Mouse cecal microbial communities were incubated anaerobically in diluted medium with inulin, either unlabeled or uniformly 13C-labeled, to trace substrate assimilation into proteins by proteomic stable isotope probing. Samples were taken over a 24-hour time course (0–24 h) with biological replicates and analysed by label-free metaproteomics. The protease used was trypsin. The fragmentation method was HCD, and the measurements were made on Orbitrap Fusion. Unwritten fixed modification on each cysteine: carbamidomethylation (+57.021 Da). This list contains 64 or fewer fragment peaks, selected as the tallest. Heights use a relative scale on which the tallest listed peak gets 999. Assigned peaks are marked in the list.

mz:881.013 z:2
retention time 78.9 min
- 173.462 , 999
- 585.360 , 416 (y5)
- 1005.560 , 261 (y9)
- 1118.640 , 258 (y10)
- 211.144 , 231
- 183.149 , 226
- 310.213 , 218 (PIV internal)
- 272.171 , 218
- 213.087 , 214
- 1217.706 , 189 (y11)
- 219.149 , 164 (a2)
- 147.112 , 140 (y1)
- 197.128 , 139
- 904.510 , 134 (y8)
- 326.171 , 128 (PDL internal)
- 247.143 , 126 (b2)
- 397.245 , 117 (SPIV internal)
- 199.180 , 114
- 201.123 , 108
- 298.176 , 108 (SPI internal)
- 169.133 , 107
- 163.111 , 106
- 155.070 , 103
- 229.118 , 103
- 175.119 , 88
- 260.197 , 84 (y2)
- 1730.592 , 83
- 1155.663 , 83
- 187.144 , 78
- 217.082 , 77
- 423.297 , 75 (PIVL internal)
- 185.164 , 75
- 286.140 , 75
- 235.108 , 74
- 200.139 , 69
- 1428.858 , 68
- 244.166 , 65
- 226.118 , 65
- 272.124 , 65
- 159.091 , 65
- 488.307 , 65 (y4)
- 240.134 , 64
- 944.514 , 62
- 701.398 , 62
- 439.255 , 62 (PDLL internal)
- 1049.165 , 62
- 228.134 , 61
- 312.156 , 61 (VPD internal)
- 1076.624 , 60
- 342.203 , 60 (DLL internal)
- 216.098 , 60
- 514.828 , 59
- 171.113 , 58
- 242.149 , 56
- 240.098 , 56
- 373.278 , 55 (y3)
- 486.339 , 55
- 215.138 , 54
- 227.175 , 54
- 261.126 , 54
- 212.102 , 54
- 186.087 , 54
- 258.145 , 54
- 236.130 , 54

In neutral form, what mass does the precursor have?
1760.011 Da; that is (m/z − 1.00728) times 2.

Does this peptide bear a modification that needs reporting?
Negative.

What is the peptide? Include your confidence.
1. VFSPIVLTGYVPDLLK	0.99

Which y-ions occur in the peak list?
y1, y2, y3, y4, y5, y8, y9, y10 and y11.

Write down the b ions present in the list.
b2.

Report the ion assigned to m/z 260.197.
The identity of the m/z 260.197 peak is y2: the last 2 residues (LK), charge 1+.

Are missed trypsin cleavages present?
None.